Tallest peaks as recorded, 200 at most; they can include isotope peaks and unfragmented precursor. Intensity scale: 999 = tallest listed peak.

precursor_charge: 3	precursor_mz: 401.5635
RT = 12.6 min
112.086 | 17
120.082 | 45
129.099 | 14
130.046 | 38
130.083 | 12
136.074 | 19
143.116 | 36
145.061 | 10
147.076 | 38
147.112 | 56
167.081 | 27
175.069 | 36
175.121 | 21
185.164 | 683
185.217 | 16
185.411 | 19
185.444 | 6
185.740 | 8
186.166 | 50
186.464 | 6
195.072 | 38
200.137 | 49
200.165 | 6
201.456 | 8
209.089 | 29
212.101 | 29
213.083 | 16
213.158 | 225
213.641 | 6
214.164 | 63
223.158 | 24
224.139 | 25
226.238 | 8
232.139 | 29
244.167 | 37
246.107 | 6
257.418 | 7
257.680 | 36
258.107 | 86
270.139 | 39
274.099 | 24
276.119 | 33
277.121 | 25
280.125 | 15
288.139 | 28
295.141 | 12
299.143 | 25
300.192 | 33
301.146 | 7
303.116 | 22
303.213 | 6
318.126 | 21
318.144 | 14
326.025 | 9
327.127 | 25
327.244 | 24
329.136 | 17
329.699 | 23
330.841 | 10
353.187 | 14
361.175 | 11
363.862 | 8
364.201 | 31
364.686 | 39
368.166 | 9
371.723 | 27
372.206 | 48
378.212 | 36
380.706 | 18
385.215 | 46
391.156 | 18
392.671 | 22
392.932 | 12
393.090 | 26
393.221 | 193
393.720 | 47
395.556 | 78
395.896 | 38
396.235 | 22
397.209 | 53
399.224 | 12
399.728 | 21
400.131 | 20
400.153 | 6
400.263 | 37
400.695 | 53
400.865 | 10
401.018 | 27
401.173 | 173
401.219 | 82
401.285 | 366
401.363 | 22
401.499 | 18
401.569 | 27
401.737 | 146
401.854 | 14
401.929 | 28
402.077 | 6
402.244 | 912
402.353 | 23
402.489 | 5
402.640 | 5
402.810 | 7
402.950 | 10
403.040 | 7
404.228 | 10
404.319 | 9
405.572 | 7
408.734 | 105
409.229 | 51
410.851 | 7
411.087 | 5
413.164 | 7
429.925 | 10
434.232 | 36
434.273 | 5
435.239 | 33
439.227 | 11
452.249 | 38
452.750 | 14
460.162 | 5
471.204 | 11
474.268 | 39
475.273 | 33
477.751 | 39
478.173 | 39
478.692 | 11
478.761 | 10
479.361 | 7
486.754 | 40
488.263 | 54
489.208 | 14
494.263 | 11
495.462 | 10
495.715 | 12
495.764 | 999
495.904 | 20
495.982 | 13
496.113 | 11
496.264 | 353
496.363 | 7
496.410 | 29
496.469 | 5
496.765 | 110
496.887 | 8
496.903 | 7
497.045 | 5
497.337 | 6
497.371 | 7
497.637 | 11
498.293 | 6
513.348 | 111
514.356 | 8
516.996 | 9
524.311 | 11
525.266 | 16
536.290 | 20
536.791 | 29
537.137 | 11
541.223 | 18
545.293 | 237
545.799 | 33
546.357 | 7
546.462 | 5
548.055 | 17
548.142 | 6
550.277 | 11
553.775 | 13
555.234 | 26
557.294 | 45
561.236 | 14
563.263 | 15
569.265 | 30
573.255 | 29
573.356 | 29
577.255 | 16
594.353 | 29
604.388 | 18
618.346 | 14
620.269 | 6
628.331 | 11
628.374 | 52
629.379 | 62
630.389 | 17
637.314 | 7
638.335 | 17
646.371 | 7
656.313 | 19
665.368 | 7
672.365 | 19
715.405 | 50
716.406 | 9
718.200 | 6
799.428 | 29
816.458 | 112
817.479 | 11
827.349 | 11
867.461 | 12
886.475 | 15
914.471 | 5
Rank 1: LVSSTSDLPKR
Estimated probability: 99%
Alternative assignments: -
PTMs: none | Chemical formula: C51H91N15O18 | Explained intensity: 38% | Bond coverage: 9 of 10 | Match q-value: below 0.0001
Annotated peaks:
175.12,y1
303.21,y2
513.35,y4
628.37,y5
715.41,y6
816.46,y7
408.73,y7^2
452.25,y8^2
495.76,y9^2
330.84,y9^3
545.29,y10^2
213.16,b2
300.19,b3
488.26,b5
799.43,y7-17
399.73,y7-18^2
886.48,y8-17
486.75,y9-18^2
536.29,y10-18^2
536.79,y10-17^2
557.29,b6-18
185.16,a2
395.56,prec-18^3
147.08,int(SS-28)
175.07,int(SS)
258.11,int(SST-18)
276.12,int(SST)
112.09,imm. R-17
214.16,b2 M+1
452.75,y8^2 M+1
545.80,y10^2 M+1
716.41,y6 M+1

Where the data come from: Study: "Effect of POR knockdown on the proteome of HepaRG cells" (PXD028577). Organism(s): Homo sapiens. Sample details: strain: HepaRG; material: differentiated HepaRG cells; genotype: vector control. Digest: trypsin. MS instrument: 6550 iFunnel Q-TOF LC/MS.